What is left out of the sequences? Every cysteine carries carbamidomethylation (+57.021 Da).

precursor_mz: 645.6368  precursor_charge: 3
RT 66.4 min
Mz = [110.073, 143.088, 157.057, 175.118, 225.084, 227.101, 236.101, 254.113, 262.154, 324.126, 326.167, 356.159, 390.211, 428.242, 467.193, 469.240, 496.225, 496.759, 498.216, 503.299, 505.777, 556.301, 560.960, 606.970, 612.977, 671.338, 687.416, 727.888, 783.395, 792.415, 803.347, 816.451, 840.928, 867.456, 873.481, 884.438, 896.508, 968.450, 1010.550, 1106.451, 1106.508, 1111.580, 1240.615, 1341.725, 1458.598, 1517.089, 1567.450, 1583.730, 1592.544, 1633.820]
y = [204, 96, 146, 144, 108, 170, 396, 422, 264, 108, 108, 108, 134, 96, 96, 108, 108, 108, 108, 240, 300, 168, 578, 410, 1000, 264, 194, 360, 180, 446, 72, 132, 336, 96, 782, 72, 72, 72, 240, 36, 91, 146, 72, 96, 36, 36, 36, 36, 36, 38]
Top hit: SS(+79.97)PELTETHGEALLQSR
Match confidence: favoured
Lower-ranked matches: S(+79.97)SPELTETHGEALLQSR (outside chance)
These differ only in where the modification sits.
Precursor neutral mass: 1933.889 Da
Labelled peaks for the first candidate: imm H at 110.073, y1 at 175.118, int. PE at 227.101, b3-H3PO4 at 254.113, y2 at 262.154, y3 at 390.211, y8-H2O^2+ at 428.242, y9-H2O^2+ at 496.759, y4 at 503.299, y9^2+ at 505.777, y10^2+ at 556.301, y15^3+ at 560.960, prec-H3PO4^3+ at 612.977, y12^2+ at 671.338, y6 at 687.416, y13^2+ at 727.888, y14-H2O^2+ at 783.395, y14^2+ at 792.415, y7 at 816.451, y15^2+ at 840.928, y8 at 873.481, y9 at 1010.550, y10 at 1111.580, y11 at 1240.615

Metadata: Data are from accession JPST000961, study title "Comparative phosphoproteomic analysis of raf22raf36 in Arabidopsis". The sample was taken from Arabidopsis thaliana. The proteins underwent trypsin digestion. Data acquired on TripleTOF 5600.